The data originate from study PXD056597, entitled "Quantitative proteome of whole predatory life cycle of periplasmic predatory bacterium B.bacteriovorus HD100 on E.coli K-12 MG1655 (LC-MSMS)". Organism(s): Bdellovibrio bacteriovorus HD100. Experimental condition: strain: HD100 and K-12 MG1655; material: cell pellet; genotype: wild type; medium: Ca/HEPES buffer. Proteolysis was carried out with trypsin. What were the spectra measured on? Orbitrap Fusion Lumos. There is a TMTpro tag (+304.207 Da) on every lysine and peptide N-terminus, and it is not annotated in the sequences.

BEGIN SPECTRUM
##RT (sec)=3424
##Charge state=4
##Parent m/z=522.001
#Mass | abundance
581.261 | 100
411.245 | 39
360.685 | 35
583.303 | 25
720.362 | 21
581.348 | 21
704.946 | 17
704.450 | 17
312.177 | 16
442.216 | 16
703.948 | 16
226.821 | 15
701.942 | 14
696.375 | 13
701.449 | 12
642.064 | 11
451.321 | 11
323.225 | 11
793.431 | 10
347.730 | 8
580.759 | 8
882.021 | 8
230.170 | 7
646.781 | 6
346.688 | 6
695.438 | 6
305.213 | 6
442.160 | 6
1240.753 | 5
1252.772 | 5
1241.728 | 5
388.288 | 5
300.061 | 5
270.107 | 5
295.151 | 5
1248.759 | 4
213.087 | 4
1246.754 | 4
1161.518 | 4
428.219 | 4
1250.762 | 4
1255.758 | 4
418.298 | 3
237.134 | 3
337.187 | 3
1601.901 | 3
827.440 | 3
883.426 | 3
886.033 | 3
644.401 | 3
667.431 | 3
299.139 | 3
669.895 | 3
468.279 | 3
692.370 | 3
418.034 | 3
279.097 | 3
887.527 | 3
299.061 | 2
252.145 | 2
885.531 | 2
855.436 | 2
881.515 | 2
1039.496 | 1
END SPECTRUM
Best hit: YDHYYDMPDGIVHR, 0.99
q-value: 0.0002 | Measured neutral mass: 2083.975 Da
Ion assignments: 213.087 -> int(PD), 237.134 -> int(VH), 270.107 -> int(PDG), 279.097 -> int(YD), 295.151 -> y_2-NH3+, 305.213 -> tag ion, 312.177 -> y_2+, 360.685 -> b_3++, 411.245 -> y_3+, 442.160 -> int(YYD), 442.216 -> b_4++, 468.279 -> b_1+, 581.261 -> b_6++, 581.348 -> y_5+, 583.303 -> b_2+, 646.781 -> b_7++, 692.370 -> a_3+, 696.375 -> y_6+, 720.362 -> b_3+, 793.431 -> y_7+, 855.436 -> a_4+, 883.426 -> b_4+, 1039.496 -> y_9+, 1161.518 -> b_6+